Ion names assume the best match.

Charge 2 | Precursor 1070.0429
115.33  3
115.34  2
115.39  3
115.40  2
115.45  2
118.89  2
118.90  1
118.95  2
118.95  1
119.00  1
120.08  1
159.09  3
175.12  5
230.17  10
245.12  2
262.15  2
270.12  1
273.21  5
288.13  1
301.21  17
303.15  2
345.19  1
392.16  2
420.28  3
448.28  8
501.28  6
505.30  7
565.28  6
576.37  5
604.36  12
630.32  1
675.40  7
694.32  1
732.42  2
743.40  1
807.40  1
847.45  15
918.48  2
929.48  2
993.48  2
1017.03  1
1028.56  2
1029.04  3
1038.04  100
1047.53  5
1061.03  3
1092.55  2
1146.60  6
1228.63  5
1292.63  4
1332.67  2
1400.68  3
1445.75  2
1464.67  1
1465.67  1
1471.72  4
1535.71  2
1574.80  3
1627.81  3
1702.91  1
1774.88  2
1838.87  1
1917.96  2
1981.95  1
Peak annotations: imm. F at 120.08, imm. W at 159.09, y1 at 175.12, whole tag at 230.17, y2-NH3 at 245.12, y2 at 262.15, a1 at 273.21, b1 at 301.21, y3-CH4SO at 345.19, y3-NH3 at 392.16, a2 at 420.28, b2 at 448.28, y5-CH4SO at 501.28, b3 at 505.30, y5 at 565.28, a4 at 576.37, b4 at 604.36, y6-CH4SO at 630.32, b5 at 675.40, y6 at 694.32, b6 at 732.42, y7-CH4SO at 743.40, y7 at 807.40, b7 at 847.45, b8 at 918.48, y8-CH4SO at 929.48, y8 at 993.48, y9-CH4SO at 1028.56, precursor-CH4SO 2+ at 1038.04, b9 at 1047.53, precursor-H2O 2+ at 1061.03, y9 at 1092.55, b10 at 1146.60, y11-CH4SO at 1228.63, y11 at 1292.63, b11 at 1332.67, y13-CH4SO at 1400.68, b12 at 1445.75, y13 at 1464.67, y13 isotope at 1465.67, y14-CH4SO at 1471.72, y14 at 1535.71, b13 at 1574.80, y16-CH4SO at 1627.81, y17-CH4SO at 1774.88, y17 at 1838.87
Candidates:
1) (+229.16)-AFGVAGDAEVWLEGVM(+15.99)SR	near certain, 99%
Mass error: +2.0 ppm
Intensity explained: 89%
Bond coverage: 15 of 17
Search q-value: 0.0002
From protein: inorganic diphosphatase (DQK91_20870, A0A6M4XCM7)
Residues: 274-291
Residues whose order the peaks leave open: G14-M16

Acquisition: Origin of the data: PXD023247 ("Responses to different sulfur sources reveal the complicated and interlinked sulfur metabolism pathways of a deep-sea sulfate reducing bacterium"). Organism(s): Oceanidesulfovibrio marinus. Conditions of this sample: run type: fraction series; strain: CS1; material: cells. The proteins underwent trypsin digestion. Instrument: Q Exactive Plus; fragmentation: HCD.